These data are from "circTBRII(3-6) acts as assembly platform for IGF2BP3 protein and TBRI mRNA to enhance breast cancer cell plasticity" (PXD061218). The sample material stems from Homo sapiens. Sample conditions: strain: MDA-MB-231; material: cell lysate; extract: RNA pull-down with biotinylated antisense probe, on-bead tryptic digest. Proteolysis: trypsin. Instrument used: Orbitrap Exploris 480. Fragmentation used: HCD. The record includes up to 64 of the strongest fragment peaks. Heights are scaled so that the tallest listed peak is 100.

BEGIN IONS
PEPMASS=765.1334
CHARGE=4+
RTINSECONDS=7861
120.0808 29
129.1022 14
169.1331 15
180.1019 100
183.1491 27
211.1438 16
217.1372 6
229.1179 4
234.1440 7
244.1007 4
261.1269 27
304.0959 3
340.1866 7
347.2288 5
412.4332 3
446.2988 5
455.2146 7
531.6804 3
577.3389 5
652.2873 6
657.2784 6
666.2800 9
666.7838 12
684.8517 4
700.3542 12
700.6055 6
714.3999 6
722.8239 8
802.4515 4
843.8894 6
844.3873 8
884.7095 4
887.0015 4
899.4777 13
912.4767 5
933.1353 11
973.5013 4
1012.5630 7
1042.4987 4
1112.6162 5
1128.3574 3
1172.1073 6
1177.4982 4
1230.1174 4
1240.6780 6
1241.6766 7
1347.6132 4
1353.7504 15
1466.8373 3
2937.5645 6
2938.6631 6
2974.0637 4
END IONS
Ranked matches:
- IM[+15.9949]PLEDM[+15.9949]NEFTTHILEVINAHMVLSK | 0.99
Modifications: oxidation on M2 and oxidation on M7 | Mass error: +0.8 ppm | Intensity explained: 40% | Bond coverage: 13 of 25 | Organism: Homo sapiens | Precursor neutral mass: 3056.504 Da
Peaks accounted for: 120.0808 [imm. F] | 129.1022 [y1-H2O] | 234.1440 [y2] | 261.1269 [b2] | 340.1866 [internal PLE] | 347.2288 [y3] | 446.2988 [y4] | 455.2146 [internal PLED] | 577.3389 [y5] | 714.3999 [y6] | 802.4515 [y14++] | 843.8894 [b14-H2O++] | 844.3873 [b14-H2O++ isotope] | 899.4777 [y8] | 933.1353 [y24+++] | 1012.5630 [y9] | 1172.1073 [y20++] | 1240.6780 [y11] | 1241.6766 [y11 isotope] | 1347.6132 [b23-NH3++] | 1353.7504 [y12] | 1466.8373 [y13]